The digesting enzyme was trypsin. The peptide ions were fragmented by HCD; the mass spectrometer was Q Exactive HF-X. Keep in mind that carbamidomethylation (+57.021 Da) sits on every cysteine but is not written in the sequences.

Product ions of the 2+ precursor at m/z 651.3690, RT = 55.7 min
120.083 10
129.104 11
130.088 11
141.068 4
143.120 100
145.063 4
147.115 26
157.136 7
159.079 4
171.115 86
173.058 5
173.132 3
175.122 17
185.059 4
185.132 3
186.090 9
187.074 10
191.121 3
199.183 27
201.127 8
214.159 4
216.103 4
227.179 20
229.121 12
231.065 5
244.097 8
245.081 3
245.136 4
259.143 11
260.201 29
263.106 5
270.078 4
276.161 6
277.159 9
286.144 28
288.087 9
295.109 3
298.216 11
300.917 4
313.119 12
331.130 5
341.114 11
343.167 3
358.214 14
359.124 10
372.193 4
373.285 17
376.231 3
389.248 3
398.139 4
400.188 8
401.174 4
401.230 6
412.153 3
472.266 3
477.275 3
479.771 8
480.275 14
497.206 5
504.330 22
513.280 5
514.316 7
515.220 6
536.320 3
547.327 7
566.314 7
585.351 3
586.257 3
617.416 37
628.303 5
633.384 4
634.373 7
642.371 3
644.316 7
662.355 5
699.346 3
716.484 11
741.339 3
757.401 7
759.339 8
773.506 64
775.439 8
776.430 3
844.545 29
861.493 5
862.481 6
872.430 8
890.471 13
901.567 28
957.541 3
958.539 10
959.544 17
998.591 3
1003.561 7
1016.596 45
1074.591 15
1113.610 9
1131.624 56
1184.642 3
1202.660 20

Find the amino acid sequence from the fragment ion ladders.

Precursor (2+) at m/z 651.3690: neutral mass 1300.723 Da.

y series read C-terminus first; origin at water plus a proton (19.018):
y1 147.115: +128.097 = K
y2 260.201: +113.086 = L/I
y3 373.285: +113.084 = L/I
y4 504.330: +131.045 = M
y5 617.416: +113.086 = L/I
y6 716.484: +99.068 = V
y7 773.506: +57.022 = G
y8 844.545: +71.039 = A
y9 901.567: +57.022 = G
y10 1016.596: +115.029 = a gap consistent with D
y11 1131.624: +115.028 = D
y12 1202.660: +71.036 = A
Between the last y ion and the whole peptide (MH+): 99.07 = V

b series, reading in from the N-terminus, initial value a proton (1.007):
b2 171.115: +170.108 = a mass that would fit A + V, or G + L/I
b3 286.144: +115.029 = D
b4 401.174: +115.030 = a gap consistent with D
b? 586.257: +185.083 = a mass that would fit A + N, or G + Q

From these steps alone: VAD[115.030 Da]GAGVLMLLK. L stands for leucine or isoleucine, which have the same mass.

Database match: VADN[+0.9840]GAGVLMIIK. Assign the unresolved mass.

N[+0.9840] weighs 115.027, for the gap of 115.030.
Calculated mass 1300.706 Da; observed 1300.723 Da.

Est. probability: 99%
Peak assignments: y1 147.115 | y2 260.201 | y3 373.285 | y4 504.330 | y5 617.416 | y6 716.484 | y7 773.506 | y8 844.545 | y9 901.567 | y10 1016.596 | y11 1131.624 | y11^2+ 566.314 | y12 1202.660 | b2 171.115 | b3 286.144 | b4 401.174 | b7 586.257 | y1-18 129.104 | y1-17 130.088 | y11-18 1113.610 | y12-18 1184.642 | a2 143.120 | N[+0.9840]G-28 internal 145.063 | AD-28 internal 159.079 | N[+0.9840]G internal 173.058 | GAG internal 186.090 | AD internal 187.074 | II-28 internal 199.183 | II internal 227.179 | DN[+0.9840] internal 231.065 | N[+0.9840]GA internal 244.097 | LM internal 245.136 | DN[+0.9840]G internal 288.087 | ADN[+0.9840]G internal 359.124 | GVLM internal 401.230